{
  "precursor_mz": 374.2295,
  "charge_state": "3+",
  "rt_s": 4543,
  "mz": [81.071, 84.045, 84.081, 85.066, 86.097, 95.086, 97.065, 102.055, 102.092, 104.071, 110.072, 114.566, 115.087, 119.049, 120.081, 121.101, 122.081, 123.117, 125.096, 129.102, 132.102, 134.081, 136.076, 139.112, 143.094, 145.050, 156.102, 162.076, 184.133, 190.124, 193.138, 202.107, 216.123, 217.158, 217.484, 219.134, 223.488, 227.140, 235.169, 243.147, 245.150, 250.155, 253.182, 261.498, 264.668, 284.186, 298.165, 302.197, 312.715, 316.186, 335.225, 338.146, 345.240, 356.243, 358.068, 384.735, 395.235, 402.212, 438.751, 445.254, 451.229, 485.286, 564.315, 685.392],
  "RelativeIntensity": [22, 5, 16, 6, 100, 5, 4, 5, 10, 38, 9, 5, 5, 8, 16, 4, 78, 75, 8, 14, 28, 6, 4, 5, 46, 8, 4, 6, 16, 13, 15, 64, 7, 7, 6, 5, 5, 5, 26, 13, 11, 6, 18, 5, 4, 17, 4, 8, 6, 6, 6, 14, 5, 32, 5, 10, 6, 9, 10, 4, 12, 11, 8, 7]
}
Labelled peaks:
86.097  L/I immonium
132.102  y1
84.081  K-NH3 immonium
338.146  b3
451.229  b4
110.072  H immonium
564.315  b5
316.186  y3
102.055  E immonium
84.045  E-H2O immonium
219.134  y2
Call: AEHLIKLPSL [firm]
Mods: none
Formula: C52H89N13O14
Monoisotopic mass: 1119.6652 Da
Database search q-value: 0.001
From protein: C-Maf-inducing protein (CMIP, Q8IY22)
Position in protein: 679-688
Organism: Homo sapiens
Observed mass: 1119.667 Da
Stretches of unproven order: A1-H3, K6-L7

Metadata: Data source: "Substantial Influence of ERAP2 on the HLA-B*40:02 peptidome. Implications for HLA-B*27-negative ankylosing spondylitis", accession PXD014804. Source organism: Homo sapiens. Recorded for this sample: strain: HMy2.C1R transfected with HLA-B*40:02; material: B lymphoblastoid cells; extract: HLA class I-bound peptides (W6/32 immunoaffinity, acid elution). Digestion enzyme: none used. Setup: Q Exactive, HCD.